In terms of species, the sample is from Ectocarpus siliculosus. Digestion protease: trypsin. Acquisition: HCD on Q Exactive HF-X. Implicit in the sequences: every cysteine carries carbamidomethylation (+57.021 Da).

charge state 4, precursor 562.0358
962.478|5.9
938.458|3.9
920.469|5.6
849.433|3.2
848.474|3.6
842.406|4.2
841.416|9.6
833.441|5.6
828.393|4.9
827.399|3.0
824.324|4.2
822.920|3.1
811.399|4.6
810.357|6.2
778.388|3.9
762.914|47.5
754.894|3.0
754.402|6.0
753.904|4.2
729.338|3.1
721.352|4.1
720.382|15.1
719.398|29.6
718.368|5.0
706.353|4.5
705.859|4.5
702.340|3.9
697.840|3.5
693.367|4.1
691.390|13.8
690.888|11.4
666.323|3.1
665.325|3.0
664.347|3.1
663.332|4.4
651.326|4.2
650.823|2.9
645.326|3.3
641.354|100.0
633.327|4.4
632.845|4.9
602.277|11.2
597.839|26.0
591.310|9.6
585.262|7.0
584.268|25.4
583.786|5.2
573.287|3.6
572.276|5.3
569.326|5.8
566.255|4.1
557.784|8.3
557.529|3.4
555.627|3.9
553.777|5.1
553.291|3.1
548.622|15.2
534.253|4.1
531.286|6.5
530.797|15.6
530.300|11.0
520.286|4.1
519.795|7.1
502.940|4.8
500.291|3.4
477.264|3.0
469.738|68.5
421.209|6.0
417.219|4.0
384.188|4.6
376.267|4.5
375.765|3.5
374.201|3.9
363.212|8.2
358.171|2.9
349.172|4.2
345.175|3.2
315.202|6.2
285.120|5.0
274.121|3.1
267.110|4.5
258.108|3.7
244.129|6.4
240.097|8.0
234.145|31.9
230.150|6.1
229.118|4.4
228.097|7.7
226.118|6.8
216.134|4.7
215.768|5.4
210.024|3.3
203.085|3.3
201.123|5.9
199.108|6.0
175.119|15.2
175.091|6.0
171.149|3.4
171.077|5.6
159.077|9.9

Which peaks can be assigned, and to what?
234.15 = y2 | 349.17 = y3 | 175.09 = y3++ | 477.26 = y4 | 591.31 = y5 | 833.44 = y7 | 417.22 = y7++ | 962.48 = y8 | 531.29 = y9++ | 645.33 = y11++ | 548.62 = y14+++ | 663.33 = y17+++ | 258.11 = b2 | 244.13 = b4++ | 602.28 = b5 | 216.13 = y2-H2O | 702.34 = y6-H2O | 240.10 = b2-H2O | 584.27 = b5-H2O | 585.26 = b5-NH3 | 810.36 = b7-H2O | 938.46 = b8-H2O | 469.74 = b8-H2O++ | 534.25 = b9-H2O++ | 583.79 = b10-H2O++ | 633.33 = b11-H2O++ | 697.84 = b12-H2O++ | 557.53 = p-H2O++++ | 557.78 = p-NH3++++ | 345.18 = TKD internal | 358.17 = NKD internal

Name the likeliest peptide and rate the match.
EQTKDPEKEVVEIENKDSK, near certain

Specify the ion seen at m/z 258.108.
Peak m/z 258.108 -> b2: the first 2 residues (EQ), charge 1+.

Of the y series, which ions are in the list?
y2, y3, y4, y5, y7, y8, y9, y11, y14 and y17.

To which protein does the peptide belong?
50S ribosomal protein L32 (rpl32_2, A0A6G6D764), residues 46 to 64 (other genes whose proteins hold it: 1).

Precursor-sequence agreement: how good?
The theoretical value, m/z 562.0353, yields a relative error of +0.9 ppm.